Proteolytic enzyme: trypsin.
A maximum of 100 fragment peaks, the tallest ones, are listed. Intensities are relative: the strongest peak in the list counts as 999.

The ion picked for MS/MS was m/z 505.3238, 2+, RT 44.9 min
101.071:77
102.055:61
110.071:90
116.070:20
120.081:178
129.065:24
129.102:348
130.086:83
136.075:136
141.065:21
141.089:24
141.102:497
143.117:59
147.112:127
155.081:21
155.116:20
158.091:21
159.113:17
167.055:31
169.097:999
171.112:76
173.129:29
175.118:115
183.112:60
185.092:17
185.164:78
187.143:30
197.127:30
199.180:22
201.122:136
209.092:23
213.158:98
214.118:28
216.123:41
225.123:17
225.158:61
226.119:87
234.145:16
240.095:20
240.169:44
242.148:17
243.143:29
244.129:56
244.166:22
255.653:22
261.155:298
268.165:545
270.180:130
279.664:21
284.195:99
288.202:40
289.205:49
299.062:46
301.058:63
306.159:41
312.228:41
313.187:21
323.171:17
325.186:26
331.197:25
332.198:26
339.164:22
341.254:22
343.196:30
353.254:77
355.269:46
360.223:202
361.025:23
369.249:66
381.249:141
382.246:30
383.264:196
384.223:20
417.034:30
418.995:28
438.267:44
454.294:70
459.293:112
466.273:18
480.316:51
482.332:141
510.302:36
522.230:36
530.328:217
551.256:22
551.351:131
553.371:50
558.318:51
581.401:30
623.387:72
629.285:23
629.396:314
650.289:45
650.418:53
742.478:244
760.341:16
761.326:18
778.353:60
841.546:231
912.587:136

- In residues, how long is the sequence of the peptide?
  Its length is 10 residues.

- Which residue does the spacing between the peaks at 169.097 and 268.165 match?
  The gap is 99.068, which matches valine (V), residue mass 99.068.

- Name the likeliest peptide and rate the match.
  PAVIVAVVNK [99%]

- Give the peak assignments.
  y1 at 147.112 | y2 at 261.155 | y3 at 360.223 | y4 at 459.293 | y5 at 530.328 | y6 at 629.396 | y7 at 742.478 | y8 at 841.546 | y9 at 912.587 | b2 at 169.097 | b3 at 268.165 | b4 at 381.249 | b5 at 480.316 | b6 at 551.351 | b7 at 650.418 | y1-18 at 129.102 | y1-17 at 130.086 | y2-18 at 243.143 | y2-17 at 244.129 | y3-17 at 343.196 | a2 at 141.102 | a3 at 240.169 | a4 at 353.254 | internal AV-28 at 143.117 | internal AV at 171.112 | internal VI-28 at 185.164 | internal VI at 213.158 | internal VN at 214.118 | internal VAV at 270.180 | internal AVI at 284.195 | internal VIV at 312.228 | internal VVN at 313.187 | internal VAVV at 369.249 | internal AVIV at 383.264 | internal AVVN at 384.223 | b4+i at 382.246

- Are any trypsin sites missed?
  None.